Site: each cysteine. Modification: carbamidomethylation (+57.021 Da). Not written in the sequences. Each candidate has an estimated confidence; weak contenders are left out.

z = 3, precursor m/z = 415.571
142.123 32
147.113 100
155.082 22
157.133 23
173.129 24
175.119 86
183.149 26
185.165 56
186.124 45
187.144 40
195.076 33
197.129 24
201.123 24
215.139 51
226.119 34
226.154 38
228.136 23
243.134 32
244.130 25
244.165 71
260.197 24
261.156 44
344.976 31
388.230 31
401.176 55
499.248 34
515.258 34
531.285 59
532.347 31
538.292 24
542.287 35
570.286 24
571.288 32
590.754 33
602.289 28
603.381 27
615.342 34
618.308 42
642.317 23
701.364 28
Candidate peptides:
  DERIQASGKLK [98%]
Molecular formula: C52H93N17O18 | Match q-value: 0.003 | Order not fixed by the main ion series: D1-R3, I4-Q5, S7-K9
Peak annotations:
147.113: y1
260.197: y2
532.347: y5
603.381: y6
401.176: b3
642.317: b5

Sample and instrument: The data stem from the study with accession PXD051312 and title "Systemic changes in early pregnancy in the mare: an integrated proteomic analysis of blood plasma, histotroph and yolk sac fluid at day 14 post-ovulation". Taxon: Equus caballus. The enzyme used for digestion was trypsin. Acquired with HCD fragmentation.